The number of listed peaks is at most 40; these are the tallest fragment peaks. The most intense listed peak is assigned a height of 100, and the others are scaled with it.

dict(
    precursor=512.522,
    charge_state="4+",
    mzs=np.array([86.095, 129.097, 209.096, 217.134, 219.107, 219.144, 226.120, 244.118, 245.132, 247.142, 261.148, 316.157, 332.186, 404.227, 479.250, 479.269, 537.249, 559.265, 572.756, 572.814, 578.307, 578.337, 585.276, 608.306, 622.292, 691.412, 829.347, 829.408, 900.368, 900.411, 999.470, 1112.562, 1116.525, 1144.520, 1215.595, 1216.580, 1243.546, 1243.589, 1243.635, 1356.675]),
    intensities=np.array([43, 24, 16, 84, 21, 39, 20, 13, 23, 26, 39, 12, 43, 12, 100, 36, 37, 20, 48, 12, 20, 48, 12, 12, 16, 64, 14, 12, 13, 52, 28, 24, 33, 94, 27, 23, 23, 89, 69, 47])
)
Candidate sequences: {"MLAEDELRDAVLLVFANK": "fairly confident"}
Formula: C91H151N23O28S; Theoretical neutral mass: 2046.0820 Da; Share of listed intensity explained: 48%; Cleavages seen: 7 of 17; Measured neutral mass: 2046.059 Da; Stretches of unproven order: M1-L2, A3-D9, F15-K18
Interpreted peaks: 86.10 = L/I immonium | 217.13 = a2+ | 245.13 = b2+ | 247.14 = int(VF) | 479.27 = y4+ | 537.25 = b9++ | 578.34 = y5+ | 622.29 = b11++ | 691.41 = y6+ | 1116.53 = a10+ | 1144.52 = b10+ | 1215.60 = a11+ | 1243.59 = b11+ | 1356.68 = b12+

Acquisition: Organism of origin: Homo sapiens. The sample: strain: 585A1 induced pluripotent stem cell line; material: cells. The proteins had been digested by trypsin. The experiment used TripleTOF 5600 as its mass spectrometer.